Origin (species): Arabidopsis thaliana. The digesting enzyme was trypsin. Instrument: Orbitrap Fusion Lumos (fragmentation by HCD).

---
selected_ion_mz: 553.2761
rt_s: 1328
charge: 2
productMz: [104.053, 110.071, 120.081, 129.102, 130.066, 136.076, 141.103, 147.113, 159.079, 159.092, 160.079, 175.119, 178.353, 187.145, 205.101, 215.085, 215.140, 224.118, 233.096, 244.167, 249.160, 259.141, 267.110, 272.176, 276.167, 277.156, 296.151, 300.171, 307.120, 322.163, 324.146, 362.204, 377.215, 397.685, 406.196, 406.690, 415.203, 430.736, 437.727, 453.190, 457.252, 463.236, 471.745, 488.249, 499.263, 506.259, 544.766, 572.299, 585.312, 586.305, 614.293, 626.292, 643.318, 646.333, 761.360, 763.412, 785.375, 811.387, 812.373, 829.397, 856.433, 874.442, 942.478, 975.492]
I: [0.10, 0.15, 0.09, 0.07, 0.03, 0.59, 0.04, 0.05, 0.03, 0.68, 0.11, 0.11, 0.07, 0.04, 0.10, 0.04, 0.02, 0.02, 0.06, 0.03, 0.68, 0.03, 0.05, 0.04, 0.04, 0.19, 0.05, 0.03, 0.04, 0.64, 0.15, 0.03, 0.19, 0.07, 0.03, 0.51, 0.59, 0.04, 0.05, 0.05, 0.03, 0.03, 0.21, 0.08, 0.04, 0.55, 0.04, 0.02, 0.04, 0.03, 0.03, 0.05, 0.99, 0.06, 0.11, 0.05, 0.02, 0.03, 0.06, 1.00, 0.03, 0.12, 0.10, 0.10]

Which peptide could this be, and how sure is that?
YLWHETTR [0.99]

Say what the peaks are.
110.071 [immonium H] | 136.076 [immonium Y] | 159.092 [immonium W] | 175.119 [y1] | 249.160 [a2] | 259.141 [b2-H2O] | 267.110 [HE internal] | 272.176 [LW-CO internal] | 276.167 [y2] | 277.156 [b2] | 296.151 [WH-CO internal] | 300.171 [LW internal] | 322.163 [y5 2+] | 324.146 [WH internal] | 377.215 [y3] | 406.196 [y6-H2O 2+] | 406.690 [b6-H2O 2+] | 415.203 [y6 2+] | 453.190 [WHE internal] | 463.236 [b3] | 471.745 [y7 2+] | 488.249 [y4-H2O] | 506.259 [y4] | 544.766 [p-NH3 2+] | 626.292 [y5-NH3] | 643.318 [y5] | 811.387 [y6-H2O] | 812.373 [b6-H2O] | 829.397 [y6] | 942.478 [y7]

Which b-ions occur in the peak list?
b2 and b3.

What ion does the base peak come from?
Identity of m/z 829.397: y6 - the last 6 residues (WHETTR), charge 1+.

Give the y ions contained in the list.
y1, y2, y3, y4, y5, y6 and y7.